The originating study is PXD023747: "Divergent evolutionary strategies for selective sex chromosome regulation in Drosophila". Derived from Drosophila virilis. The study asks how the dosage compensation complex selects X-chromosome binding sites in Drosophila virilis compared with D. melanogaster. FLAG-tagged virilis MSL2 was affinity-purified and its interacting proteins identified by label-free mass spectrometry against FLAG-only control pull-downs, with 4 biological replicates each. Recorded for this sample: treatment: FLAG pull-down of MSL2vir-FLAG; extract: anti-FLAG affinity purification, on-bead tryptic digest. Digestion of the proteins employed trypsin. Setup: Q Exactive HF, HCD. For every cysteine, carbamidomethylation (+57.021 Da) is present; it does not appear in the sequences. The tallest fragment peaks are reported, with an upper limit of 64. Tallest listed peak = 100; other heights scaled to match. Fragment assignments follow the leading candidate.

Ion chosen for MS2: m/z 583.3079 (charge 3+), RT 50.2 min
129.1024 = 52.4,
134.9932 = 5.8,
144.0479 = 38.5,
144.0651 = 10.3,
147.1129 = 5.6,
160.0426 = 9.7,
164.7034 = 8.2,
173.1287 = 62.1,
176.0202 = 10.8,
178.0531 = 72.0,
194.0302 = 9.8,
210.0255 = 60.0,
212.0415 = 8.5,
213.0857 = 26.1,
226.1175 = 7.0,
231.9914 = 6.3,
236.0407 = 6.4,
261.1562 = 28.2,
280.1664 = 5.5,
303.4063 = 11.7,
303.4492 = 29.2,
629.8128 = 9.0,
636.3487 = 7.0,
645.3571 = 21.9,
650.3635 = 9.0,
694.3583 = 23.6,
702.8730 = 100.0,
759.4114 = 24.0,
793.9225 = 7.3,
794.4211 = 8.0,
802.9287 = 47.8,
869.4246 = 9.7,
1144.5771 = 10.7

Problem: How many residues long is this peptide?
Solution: Length: 14 residues.

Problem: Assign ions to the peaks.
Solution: 147.1129 [y1+] | 261.1562 [y2+] | 650.3635 [y5+] | 645.3571 [y10++] | 702.8730 [y11++] | 759.4114 [y12++] | 802.9287 [y13++] | 144.0651 [b1+] | 129.1024 [y1-H2O+] | 694.3583 [y11-NH3++] | 793.9225 [y13-H2O++] | 794.4211 [y13-NH3++] | 213.0857 [b2-H2O+]

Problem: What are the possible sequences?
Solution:
1) [Acetyl]-TSLDQNRLQNFKNK (99%)

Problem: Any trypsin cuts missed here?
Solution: 2, after R7 and K12.

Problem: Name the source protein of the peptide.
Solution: Importin subunit alpha (Dvir\GJ10266, B4M4B9), residues 2 to 15.